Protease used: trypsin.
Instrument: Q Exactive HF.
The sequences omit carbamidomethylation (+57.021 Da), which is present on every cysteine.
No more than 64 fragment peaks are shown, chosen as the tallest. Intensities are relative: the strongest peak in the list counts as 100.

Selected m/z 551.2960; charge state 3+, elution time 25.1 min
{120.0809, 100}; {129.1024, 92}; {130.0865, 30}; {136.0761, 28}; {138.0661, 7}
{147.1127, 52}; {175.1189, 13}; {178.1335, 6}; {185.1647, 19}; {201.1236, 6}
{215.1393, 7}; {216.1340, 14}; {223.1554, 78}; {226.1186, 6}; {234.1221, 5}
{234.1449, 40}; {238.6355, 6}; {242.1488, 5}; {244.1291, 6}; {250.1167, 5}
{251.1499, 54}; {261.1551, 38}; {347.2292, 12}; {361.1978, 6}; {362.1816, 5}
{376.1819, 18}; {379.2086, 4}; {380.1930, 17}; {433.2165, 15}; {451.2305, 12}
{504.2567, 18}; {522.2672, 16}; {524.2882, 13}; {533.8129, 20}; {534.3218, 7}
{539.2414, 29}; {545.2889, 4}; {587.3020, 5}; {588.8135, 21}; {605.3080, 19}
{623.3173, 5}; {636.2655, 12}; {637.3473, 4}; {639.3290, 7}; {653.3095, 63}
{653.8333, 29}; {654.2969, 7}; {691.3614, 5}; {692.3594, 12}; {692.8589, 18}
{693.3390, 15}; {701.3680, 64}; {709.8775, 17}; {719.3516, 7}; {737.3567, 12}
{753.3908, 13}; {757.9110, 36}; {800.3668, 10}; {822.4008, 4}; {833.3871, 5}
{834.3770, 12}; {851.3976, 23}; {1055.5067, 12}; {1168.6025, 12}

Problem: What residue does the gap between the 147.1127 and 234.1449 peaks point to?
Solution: Difference 87.0322, in line with serine (S) (residue mass 87.0320).

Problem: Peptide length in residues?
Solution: Number of residues: 14.

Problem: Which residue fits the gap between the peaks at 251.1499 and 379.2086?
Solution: For a gap of 128.0587, the match is glutamine (Q), with residue mass 128.0586.

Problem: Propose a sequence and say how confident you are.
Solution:
1. HIQLAVRNDEELSK [near certain, 99%]

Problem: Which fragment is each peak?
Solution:
129.1024 y1-H2O
130.0865 y1-NH3
147.1127 y1
201.1236 internal LS
216.1340 y2-H2O
223.1554 a2
234.1449 y2
238.6355 y4²⁺
242.1488 internal IQ
251.1499 b2
347.2292 y3
361.1978 b3-H2O
362.1816 b3-NH3
379.2086 b3
524.2882 b9²⁺
545.2889 y9²⁺
587.3020 y5-H2O
588.8135 b10²⁺
605.3080 y5
637.3473 y11²⁺
692.3594 y12-H2O²⁺
692.8589 y12-NH3²⁺
701.3680 y12²⁺
709.8775 b12²⁺
753.3908 b13²⁺
757.9110 y13²⁺
834.3770 y7